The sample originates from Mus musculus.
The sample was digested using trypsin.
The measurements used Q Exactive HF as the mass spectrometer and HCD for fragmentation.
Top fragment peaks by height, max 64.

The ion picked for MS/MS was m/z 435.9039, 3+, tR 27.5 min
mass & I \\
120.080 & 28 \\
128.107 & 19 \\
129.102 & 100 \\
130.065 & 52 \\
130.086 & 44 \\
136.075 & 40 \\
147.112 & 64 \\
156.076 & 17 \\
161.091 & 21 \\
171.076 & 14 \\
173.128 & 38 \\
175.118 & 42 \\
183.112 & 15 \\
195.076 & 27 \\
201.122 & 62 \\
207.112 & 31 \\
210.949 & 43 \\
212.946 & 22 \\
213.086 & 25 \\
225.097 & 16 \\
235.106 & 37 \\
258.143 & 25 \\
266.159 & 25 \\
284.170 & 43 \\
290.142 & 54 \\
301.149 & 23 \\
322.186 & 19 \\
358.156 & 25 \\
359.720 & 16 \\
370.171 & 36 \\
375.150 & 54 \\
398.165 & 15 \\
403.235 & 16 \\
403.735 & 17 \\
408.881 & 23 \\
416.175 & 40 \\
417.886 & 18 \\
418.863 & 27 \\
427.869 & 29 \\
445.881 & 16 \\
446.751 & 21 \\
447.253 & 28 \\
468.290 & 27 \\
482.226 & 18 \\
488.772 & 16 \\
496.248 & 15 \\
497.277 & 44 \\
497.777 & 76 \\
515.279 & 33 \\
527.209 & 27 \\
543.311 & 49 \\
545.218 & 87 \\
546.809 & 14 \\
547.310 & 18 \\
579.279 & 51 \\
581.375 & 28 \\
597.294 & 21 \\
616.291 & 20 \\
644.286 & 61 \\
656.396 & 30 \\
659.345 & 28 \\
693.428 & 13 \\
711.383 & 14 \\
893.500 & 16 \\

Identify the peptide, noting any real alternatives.
1. KEITALAPSTM(ox)K | probable, 95%

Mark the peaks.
[(129.102, "y1-H2O"), (497.777, "b10-H2O^2"), (147.112, "y1"), (290.142, "y5^2"), (579.279, "y5"), (543.311, "b5"), (130.086, "y1-NH3"), (515.279, "y5-CH4SO"), (656.396, "b6"), (447.253, "b9-H2O^2"), (258.143, "b2"), (482.226, "y4"), (893.500, "b9-H2O")]

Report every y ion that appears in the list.
y1, y4 and y5.